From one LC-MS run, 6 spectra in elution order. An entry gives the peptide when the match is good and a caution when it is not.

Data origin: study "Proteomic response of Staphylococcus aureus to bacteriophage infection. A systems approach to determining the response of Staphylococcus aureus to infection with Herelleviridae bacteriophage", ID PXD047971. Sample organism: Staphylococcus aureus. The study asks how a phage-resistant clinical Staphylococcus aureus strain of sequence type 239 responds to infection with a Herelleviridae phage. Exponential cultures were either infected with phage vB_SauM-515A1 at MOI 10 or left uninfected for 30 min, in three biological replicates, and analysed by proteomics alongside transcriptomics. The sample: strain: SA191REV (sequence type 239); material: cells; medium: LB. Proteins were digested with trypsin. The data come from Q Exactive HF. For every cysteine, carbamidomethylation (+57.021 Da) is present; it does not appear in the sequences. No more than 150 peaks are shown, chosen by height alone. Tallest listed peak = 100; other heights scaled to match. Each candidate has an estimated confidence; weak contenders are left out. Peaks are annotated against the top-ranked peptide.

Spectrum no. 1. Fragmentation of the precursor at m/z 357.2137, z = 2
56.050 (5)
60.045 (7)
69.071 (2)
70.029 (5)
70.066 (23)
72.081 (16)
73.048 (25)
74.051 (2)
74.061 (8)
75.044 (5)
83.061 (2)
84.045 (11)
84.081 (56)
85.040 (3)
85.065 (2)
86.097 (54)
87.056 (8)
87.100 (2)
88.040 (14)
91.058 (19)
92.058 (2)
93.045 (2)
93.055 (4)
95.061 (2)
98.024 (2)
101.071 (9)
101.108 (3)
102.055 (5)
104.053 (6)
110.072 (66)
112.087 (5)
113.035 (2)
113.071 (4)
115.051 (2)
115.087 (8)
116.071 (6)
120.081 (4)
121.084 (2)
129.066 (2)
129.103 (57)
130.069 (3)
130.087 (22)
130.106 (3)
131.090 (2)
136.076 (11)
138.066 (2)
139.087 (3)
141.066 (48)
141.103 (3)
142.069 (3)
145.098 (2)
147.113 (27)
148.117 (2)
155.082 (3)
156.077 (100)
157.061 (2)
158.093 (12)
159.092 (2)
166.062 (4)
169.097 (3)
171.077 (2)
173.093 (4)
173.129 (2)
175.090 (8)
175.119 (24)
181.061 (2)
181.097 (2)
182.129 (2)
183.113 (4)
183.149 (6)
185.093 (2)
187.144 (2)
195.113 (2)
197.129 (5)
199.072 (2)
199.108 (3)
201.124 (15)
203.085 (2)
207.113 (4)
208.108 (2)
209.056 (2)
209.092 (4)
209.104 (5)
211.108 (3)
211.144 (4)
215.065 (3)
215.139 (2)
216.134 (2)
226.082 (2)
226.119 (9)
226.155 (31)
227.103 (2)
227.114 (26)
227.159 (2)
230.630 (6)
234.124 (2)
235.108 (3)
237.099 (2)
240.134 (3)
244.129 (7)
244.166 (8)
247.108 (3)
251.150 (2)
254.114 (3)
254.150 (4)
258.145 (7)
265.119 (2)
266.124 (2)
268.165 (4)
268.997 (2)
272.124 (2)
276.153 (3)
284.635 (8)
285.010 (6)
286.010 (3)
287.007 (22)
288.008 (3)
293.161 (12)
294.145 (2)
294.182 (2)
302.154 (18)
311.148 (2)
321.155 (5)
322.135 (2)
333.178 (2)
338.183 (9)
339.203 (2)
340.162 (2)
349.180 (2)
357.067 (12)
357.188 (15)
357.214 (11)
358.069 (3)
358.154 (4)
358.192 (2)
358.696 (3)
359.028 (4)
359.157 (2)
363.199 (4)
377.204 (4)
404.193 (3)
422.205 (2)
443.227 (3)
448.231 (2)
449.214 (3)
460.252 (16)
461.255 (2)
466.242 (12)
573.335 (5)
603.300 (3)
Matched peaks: nothing assigned
Hits: unknown

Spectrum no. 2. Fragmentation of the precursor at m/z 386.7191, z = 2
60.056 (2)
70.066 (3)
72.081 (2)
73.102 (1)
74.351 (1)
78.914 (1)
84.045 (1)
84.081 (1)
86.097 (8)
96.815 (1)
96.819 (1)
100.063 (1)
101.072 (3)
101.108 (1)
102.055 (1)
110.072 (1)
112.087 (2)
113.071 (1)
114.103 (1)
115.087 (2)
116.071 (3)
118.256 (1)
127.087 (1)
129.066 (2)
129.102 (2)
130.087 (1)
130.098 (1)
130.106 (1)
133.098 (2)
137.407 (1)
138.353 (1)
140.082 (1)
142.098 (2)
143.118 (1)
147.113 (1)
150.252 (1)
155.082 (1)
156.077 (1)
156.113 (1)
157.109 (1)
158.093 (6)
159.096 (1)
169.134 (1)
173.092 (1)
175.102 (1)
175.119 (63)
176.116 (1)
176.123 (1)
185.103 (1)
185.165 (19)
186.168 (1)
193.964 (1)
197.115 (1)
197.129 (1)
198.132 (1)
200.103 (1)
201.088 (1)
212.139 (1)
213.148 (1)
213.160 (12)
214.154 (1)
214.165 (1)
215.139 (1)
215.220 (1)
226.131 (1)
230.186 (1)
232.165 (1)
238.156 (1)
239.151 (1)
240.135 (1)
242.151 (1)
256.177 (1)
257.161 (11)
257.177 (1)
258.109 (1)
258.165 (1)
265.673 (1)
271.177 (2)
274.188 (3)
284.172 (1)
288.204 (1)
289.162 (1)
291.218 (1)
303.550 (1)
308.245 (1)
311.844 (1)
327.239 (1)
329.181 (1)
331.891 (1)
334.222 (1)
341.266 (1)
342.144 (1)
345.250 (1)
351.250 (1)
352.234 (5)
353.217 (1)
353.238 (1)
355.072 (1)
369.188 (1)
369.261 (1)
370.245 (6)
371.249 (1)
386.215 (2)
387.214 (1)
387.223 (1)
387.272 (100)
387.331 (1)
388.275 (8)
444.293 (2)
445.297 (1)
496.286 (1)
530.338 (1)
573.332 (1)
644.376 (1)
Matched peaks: 175.119: y1 | 185.165: internal VI-CO | 213.160: internal VI | 86.097: immonium L/I | 158.093: y1-NH3 | 370.245: y3-NH3 | 101.072: a2 | 72.081: immonium V | 112.087: immonium R-NH3 | 444.293: y4 | 129.066: b2 | 271.177: y2-NH3 | 157.109: y1-H2O | 176.123: y1 13C | 369.261: y3-H2O | 173.092: internal AE-CO | 186.168: internal VI-CO 13C | 200.103: b3 | 371.249: y3-NH3 13C | 201.088: internal AE | 102.055: immonium E | 573.332: y5 | 644.376: y6 | 445.297: y4 13C | 288.204: y2 | 214.165: internal VI 13C | 258.109: internal AEG | 159.096: y1-NH3 13C | 84.045: immonium E-H2O
Hits:
1. GAAEGVIR (confidence 30%)

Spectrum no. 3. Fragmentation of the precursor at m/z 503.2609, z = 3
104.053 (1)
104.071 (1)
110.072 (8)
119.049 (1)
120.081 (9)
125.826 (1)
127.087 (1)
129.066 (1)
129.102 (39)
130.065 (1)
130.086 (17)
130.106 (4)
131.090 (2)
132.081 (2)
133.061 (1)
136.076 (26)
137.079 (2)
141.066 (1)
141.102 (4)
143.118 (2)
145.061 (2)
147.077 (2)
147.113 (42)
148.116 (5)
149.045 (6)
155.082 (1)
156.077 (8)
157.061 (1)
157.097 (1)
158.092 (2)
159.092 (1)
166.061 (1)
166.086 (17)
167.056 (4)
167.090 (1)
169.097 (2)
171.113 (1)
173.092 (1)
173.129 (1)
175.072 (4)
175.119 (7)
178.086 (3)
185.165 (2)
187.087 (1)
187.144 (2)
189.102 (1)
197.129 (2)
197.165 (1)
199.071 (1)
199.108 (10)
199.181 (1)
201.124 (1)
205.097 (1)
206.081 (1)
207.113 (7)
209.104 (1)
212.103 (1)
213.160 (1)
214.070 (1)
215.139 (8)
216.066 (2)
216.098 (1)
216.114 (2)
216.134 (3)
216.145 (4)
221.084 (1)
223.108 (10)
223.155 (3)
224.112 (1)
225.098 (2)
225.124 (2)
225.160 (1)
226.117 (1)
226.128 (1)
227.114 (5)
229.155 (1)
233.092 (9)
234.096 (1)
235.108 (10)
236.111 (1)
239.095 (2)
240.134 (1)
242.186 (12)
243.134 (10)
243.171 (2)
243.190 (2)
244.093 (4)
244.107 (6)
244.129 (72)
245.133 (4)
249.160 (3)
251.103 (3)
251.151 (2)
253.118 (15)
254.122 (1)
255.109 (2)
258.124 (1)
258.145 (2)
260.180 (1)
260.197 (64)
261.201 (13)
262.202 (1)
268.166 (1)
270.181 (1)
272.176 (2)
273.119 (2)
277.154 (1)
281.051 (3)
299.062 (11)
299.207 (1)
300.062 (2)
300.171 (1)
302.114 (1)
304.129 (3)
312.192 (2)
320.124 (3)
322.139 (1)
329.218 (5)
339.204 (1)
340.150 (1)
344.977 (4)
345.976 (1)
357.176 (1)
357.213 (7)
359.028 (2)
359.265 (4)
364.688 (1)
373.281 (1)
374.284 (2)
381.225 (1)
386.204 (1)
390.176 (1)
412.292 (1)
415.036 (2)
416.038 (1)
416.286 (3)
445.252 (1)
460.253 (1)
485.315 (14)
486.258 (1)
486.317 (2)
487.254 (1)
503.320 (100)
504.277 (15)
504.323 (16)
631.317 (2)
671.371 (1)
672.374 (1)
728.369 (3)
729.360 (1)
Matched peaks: nothing assigned
Hits: unassigned

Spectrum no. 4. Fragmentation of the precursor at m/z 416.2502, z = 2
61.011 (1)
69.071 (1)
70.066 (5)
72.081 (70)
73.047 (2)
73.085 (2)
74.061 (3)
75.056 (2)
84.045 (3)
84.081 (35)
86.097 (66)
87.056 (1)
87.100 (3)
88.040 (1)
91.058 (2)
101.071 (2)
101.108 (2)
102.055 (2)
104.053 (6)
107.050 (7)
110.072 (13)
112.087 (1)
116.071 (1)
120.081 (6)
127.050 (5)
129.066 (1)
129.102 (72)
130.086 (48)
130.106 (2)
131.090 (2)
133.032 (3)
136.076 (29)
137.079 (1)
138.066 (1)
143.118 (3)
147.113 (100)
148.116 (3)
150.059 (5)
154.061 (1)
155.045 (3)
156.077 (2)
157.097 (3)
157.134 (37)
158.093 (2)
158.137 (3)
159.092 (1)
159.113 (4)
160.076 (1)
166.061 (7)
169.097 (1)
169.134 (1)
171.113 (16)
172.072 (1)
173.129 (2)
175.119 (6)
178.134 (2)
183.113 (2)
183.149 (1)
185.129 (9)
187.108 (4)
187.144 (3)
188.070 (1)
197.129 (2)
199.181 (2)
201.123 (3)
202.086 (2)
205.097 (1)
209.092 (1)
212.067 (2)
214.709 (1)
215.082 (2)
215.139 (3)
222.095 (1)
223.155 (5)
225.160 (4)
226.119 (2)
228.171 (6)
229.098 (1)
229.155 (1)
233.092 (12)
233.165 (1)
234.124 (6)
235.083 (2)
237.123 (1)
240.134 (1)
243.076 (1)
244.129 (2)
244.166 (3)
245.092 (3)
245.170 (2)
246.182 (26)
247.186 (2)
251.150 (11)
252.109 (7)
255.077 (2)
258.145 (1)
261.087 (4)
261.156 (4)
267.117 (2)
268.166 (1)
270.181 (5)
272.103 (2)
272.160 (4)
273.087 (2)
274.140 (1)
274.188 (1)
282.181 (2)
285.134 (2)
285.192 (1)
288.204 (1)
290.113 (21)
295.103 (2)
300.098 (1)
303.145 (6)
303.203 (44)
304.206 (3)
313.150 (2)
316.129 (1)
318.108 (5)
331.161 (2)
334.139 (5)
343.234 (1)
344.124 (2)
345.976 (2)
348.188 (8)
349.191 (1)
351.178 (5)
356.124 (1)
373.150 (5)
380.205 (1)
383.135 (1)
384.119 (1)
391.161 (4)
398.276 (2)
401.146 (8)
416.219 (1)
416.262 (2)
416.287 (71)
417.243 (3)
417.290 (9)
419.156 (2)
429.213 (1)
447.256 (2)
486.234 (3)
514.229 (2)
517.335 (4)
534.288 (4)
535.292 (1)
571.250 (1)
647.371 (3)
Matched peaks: 147.113: y1 | 129.102: y1-H2O | 72.081: immonium V | 86.097: immonium L/I | 130.086: y1-NH3 | 157.134: a2 | 84.081: immonium K-NH3 | 185.129: b2 | 348.188: y3 | 261.156: y2 | 534.288: y5 | 159.113: internal SV-CO | 187.108: internal SV | 148.116: y1 13C | 201.123: internal LS | 158.137: a2 13C | 87.100: immonium L/I 13C | 647.371: y6 | 173.129: internal LS-CO | 101.108: immonium K | 130.106: y1-H2O 13C | 244.129: y2-NH3 | 447.256: y4 | 331.161: y3-NH3 | 73.085: immonium V 13C | 183.113: internal LS-H2O | 131.090: y1-NH3 13C | 349.191: y3 13C | 87.056: immonium N | 169.097: internal SV-H2O | 535.292: y5 13C | 274.140: internal SVS
Hits:
1. AILSVSNK (confidence 80%)

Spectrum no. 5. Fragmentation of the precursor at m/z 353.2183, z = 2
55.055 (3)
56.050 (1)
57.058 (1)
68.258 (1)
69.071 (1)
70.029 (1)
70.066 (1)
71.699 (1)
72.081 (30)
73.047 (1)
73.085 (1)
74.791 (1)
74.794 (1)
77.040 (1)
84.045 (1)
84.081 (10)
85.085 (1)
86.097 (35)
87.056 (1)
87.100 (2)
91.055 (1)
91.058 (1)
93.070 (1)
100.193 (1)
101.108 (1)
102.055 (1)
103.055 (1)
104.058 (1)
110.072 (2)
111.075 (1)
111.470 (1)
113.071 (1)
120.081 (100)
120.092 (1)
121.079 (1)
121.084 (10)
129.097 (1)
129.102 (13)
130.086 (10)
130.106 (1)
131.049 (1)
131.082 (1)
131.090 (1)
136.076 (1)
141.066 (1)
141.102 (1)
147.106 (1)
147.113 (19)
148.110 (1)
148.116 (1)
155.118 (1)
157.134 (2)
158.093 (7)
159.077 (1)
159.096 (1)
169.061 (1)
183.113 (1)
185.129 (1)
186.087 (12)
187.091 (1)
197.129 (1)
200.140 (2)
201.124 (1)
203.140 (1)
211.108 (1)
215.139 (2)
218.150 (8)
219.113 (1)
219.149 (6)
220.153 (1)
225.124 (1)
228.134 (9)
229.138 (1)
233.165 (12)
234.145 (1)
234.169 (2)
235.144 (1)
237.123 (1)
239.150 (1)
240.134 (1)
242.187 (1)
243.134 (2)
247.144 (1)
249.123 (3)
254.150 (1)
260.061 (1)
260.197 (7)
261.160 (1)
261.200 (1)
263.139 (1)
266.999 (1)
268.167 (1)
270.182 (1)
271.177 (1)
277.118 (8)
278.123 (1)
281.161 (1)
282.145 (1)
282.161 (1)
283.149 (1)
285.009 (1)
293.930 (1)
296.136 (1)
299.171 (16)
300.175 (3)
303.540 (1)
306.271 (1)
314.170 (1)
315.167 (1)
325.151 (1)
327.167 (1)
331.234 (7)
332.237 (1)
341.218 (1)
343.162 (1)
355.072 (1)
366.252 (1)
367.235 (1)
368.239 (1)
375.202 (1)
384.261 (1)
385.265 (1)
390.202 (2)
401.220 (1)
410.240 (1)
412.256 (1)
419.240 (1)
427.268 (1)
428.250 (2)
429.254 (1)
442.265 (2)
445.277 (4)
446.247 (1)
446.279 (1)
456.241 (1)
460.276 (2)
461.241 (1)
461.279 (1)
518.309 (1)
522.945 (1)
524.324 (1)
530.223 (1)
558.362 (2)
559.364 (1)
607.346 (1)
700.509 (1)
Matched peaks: 120.081: immonium F | 86.097: immonium L/I | 72.081: immonium V | 147.113: y1 | 299.171: internal AGVA | 129.102: y1-H2O | 130.086: y1-NH3 | 84.081: immonium K-NH3 | 121.084: immonium F 13C | 228.134: internal AGV | 260.197: y2 | 331.234: y3 | 300.175: internal AGVA 13C | 558.362: y6 | 87.100: immonium L/I 13C | 157.134: internal AL-CO | 229.138: internal AGV 13C | 148.116: y1 13C | 332.237: y3 13C | 261.200: y2 13C | 375.202: b4 | 559.364: y6 13C | 242.187: y2-H2O | 73.085: immonium V 13C | 185.129: internal AL | 130.106: y1-H2O 13C | 101.108: immonium K | 341.218: internal GVAL | 85.085: immonium K-NH3 13C | 219.113: b2
Hits:
1. FAGVALK (confidence 50%)

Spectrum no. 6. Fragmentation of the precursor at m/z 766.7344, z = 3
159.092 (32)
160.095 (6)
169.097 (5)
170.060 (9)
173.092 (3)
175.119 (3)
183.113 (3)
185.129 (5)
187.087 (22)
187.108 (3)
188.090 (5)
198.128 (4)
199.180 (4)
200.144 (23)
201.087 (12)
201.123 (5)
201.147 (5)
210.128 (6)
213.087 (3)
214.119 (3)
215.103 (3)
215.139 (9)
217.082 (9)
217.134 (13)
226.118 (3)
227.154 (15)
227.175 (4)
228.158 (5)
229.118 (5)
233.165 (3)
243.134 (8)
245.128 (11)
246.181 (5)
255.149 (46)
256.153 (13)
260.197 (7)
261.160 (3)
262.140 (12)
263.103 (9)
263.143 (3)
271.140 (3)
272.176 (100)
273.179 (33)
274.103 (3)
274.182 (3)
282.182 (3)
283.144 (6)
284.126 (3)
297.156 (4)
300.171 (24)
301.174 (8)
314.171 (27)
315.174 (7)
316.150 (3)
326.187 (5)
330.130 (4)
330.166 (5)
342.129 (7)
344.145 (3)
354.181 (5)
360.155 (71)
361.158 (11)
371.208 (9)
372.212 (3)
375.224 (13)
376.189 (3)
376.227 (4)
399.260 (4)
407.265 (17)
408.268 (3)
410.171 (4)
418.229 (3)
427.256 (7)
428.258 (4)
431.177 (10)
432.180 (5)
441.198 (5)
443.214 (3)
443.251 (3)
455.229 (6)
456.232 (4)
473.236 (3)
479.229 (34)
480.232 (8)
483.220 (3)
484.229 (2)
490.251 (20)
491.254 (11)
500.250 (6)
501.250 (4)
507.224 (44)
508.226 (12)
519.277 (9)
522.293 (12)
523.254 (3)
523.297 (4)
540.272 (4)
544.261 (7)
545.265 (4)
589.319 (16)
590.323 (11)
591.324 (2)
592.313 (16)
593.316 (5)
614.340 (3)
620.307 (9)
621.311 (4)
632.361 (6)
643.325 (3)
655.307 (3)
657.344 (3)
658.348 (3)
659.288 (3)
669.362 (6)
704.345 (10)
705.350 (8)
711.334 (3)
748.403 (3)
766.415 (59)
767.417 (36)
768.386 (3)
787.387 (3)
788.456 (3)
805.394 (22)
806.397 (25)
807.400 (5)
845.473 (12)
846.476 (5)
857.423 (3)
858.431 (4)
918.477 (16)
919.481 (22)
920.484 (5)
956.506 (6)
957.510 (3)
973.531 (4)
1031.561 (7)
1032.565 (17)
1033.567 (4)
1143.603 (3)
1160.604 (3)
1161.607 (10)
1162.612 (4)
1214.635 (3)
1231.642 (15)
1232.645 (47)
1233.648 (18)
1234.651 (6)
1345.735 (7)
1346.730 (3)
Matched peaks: nothing assigned
Hits: no reliable match